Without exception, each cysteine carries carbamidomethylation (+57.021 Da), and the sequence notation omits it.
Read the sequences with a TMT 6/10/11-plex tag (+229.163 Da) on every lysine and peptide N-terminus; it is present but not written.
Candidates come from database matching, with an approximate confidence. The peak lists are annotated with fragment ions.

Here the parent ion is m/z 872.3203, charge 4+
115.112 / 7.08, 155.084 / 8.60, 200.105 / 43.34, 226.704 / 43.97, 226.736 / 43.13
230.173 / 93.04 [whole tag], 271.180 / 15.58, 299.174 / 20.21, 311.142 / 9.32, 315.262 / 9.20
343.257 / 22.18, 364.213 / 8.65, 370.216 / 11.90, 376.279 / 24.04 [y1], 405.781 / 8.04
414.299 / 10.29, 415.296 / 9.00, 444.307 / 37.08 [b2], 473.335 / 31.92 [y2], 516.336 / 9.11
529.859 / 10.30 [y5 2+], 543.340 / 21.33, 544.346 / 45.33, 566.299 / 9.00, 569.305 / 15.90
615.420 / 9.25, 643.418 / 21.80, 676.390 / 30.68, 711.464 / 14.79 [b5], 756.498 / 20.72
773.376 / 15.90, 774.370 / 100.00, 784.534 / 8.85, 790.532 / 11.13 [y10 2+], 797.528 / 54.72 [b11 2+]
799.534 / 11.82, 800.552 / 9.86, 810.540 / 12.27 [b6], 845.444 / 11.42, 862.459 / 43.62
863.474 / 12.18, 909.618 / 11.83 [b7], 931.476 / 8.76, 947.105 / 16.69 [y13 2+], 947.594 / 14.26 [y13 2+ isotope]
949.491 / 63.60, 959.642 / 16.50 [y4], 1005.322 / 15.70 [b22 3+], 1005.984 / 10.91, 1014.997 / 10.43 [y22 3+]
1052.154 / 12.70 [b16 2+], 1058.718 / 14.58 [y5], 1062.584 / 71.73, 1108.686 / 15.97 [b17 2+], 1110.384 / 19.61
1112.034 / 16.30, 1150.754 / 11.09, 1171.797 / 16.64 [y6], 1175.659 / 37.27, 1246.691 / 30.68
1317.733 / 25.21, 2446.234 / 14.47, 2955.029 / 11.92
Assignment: TLPVAVVEVVKPESPVLVIVEKPK
Chance of being right: 0.99
PTMs: only the fixed ones; Precursor mass error: +14.3 ppm; Share of listed intensity explained: 31%; Backbone bonds with an ion: 13 of 23; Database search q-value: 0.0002

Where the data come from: Species: Arabidopsis thaliana. Sample conditions: material: whole seedlings. Proteins were subjected to digestion with trypsin. Fragmentation by HCD; spectra measured on Q Exactive.